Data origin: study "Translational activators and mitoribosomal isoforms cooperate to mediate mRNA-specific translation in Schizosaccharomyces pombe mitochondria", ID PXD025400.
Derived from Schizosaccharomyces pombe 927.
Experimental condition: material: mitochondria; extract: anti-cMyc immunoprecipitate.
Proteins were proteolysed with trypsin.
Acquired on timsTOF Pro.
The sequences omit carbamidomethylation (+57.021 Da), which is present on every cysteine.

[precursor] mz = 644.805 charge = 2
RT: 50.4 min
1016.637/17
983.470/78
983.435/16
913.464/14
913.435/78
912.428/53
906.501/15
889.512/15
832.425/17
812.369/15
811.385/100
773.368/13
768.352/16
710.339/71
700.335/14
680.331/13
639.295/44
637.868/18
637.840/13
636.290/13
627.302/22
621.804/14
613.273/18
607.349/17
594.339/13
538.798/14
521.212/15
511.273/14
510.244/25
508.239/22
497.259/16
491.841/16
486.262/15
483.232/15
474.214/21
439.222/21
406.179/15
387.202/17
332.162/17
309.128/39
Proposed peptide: TGFATTAEAYEK 99%
Intensity explained: 40%
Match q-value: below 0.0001
Neutral mass: 1287.595 Da
Peak annotations: 439.222 y3; 483.232 y9-18(2+); 636.290 parent-17(2+); 639.295 y5; 710.339 y6; 811.385 y7; 912.428 y8; 983.470 y9